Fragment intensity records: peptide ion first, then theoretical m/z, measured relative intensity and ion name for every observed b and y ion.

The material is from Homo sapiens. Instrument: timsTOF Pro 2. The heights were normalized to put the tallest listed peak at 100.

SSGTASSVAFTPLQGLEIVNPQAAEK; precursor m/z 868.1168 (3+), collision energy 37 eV
1633.807/4 b17
1509.827/17 y14
1391.680/12 b15
1334.659/21 b14
1268.684/9 y12
1211.663/15 y11
1206.600/11 b13
1100.086/18 y21 2+
1098.579/22 y10
1013.054/22 y19 2+
996.463/13 b11
969.536/100 y9
963.520/9 y18 2+
928.002/22 y17 2+
895.416/26 b10
856.452/51 y8
854.467/4 y16 2+
803.944/32 y15 2+
757.384/38 y7
748.347/19 b9
698.875/16 y13 2+
677.310/22 b8
643.341/35 y6
578.242/17 b7
549.793/24 y10 2+
546.288/19 y5
491.210/31 b6
485.272/44 y9 2+
418.230/33 y4
404.178/25 b5
347.193/17 y3

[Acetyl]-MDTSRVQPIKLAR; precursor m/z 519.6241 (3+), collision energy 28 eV
1070.530/9 b9
924.599/10 y8
860.393/16 b7
825.531/13 y7
732.334/12 b6
697.472/62 y6
692.407/100 y12 2+
634.893/24 y11 2+
633.266/15 b5
600.419/36 y5
584.370/17 y10 2+
487.335/40 y4
430.700/24 b7 2+
413.269/8 y7 2+
390.133/17 b3
366.671/13 b6 2+
359.240/21 y3
349.240/17 y6 2+
289.085/9 b2
246.156/18 y2

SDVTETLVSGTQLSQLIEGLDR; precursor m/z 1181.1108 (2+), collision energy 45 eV
1516.797/96 y14
1429.765/18 y13
1143.637/85 y10
1030.553/38 y9
845.425/47 b8
815.462/24 y7
746.357/44 b7
702.378/75 y6
633.273/100 b6
589.294/100 y5

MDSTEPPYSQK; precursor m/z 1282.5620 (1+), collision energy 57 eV
1136.456/15 b10
1036.495/33 y9
1008.398/15 b9
921.366/45 b8
848.415/15 y7
758.303/20 b7
719.372/100 y6
661.250/27 b6
622.320/31 y5
564.197/39 b5

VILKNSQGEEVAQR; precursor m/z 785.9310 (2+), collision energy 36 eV
1396.743/8 b13
1117.523/29 y10
1003.480/7 y9
916.448/37 y8
840.494/51 b8
788.390/33 y7
783.472/33 b7
731.368/24 y6
568.382/44 b5
473.283/100 y4
454.339/28 b4
374.215/31 y3
326.244/30 b3

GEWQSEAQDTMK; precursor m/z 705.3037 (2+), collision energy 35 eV
1223.536/68 y10
1037.457/100 y9
1031.406/48 b9
909.398/99 y8
822.366/57 y7
788.321/69 b7
717.284/45 b6
693.324/69 y6
622.286/99 y5
588.241/59 b5
501.209/63 b4
494.228/79 y4
379.201/45 y3
373.151/64 b3
278.153/59 y2

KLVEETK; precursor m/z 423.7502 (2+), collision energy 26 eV
718.398/62 y6
700.388/9 b6
605.314/100 y5
599.340/41 b5
506.246/44 y4
470.297/22 b4
341.255/23 b3
248.160/21 y2
242.186/11 b2

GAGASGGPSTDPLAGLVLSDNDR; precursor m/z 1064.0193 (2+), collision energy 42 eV
1269.680/53 y12
1139.533/79 b14
988.506/39 y9
858.359/13 b11
818.400/62 y7
519.216/100 y4
458.199/58 b7

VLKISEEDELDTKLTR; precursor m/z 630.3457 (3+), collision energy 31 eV
1435.691/6 y12
1271.637/9 b11
1219.616/13 y10
1090.574/16 y9
1043.526/14 b9
975.547/6 y8
914.483/14 b8
895.481/10 y15 2+
846.504/15 y7
838.939/67 y14 2+
799.456/3 b7
774.891/87 y13 2+
733.420/18 y6
718.349/100 y12 2+
674.833/31 y11 2+
670.413/20 b6
636.322/15 b11 2+
618.393/51 y5
610.312/21 y10 2+
545.791/25 y9 2+
541.371/14 b5
522.266/21 b9 2+
517.346/19 y4
488.277/36 y8 2+
457.745/23 b8 2+
454.339/38 b4
423.756/19 y7 2+
389.251/20 y3
367.214/34 y6 2+
341.255/3 b3
309.700/17 y5 2+
213.160/10 b2

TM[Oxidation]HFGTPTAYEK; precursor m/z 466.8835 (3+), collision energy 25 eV
708.356/25 y6
691.287/49 b6
611.304/70 y5
590.239/41 b5
533.218/37 b4
510.256/42 y4
445.197/70 b8 2+
386.149/17 b3
354.682/100 y6 2+
295.623/55 b5 2+

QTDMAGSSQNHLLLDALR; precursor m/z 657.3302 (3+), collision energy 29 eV
1064.621/40 y9
921.462/71 y17 2+
870.939/85 y16 2+
841.894/54 b16 2+
813.519/51 y7
813.425/48 y15 2+
747.905/100 y14 2+
712.386/98 y13 2+
700.435/46 y6
683.875/54 y12 2+
640.359/33 y11 2+
635.778/76 b12 2+
596.844/84 y10 2+
587.351/32 y5
579.236/93 b11 2+
532.814/12 y9 2+
476.181/50 b4
475.793/41 y8 2+
474.267/65 y4
359.240/55 y3
345.140/38 b3
288.203/37 y2